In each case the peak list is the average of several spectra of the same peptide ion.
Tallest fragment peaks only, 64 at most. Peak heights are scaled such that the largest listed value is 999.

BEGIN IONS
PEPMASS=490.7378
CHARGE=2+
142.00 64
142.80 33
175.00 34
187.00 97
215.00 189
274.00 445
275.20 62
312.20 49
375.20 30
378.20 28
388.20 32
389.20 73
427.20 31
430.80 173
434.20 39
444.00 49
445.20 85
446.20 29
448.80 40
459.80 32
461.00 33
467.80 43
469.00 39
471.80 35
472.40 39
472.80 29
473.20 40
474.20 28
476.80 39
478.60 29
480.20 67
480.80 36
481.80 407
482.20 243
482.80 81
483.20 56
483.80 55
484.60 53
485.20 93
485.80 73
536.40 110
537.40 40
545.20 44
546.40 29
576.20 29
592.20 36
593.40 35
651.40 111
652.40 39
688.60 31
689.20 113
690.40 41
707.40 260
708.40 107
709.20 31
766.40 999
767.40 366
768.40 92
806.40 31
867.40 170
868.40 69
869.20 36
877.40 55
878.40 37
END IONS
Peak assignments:
175.00	y1
187.00	a2
215.00	b2
274.00	y2
312.20	b3-18
389.20	y3
427.20	b4-18
445.20	b4
446.20	b4 iso1
481.80	prec-18^2
536.40	y4
537.40	y4 iso1
592.20	b5
651.40	y5
652.40	y5 iso1
689.20	b6-18
707.40	b6
708.40	b6 iso1
766.40	y6
767.40	y6 iso1
806.40	b7
867.40	y7
868.40	y7 iso1
Plausible peptides:
- ITDDFDVR (99%)
PTMs: none | Calculated monoisotopic mass: 979.4611 Da | Order not fixed by the main ion series: none

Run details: Species: Danio rerio. For these spectra the fragmentation method was CID. Fragments were measured at unit resolution, so match them within 0.5 m/z.